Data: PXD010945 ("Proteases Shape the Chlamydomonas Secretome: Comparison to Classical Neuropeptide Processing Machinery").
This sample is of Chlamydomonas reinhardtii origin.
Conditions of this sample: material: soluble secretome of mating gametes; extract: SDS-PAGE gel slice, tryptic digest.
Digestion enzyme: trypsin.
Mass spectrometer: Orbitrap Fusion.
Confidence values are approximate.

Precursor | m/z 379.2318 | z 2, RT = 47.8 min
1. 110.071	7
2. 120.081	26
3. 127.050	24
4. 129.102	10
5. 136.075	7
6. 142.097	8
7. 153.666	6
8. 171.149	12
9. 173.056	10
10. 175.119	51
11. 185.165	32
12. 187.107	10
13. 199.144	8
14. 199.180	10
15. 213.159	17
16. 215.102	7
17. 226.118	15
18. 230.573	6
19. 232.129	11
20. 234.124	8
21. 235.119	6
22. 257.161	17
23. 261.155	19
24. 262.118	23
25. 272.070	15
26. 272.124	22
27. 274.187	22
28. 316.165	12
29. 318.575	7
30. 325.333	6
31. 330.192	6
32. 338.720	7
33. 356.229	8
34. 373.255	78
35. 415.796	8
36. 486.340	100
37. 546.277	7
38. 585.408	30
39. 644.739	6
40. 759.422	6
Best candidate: GDVLVVR (99%)
Chemical formula: C33H60N10O10 | Calculated monoisotopic mass: 756.4494 Da | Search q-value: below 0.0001 | Order taken from the database: G1-D2
What each peak is:
  486.340 y4
  373.255 y3
  175.119 y1
  185.165 int(VL-CO)
  585.408 y5
  274.187 y2
  272.124 b3
  257.161 y2-NH3
  213.159 int(VL)
  171.149 int(VV-CO)
  173.056 b2
  187.107 int(DV-CO)
  199.144 int(VV)
  356.229 y3-NH3
  215.102 int(DV)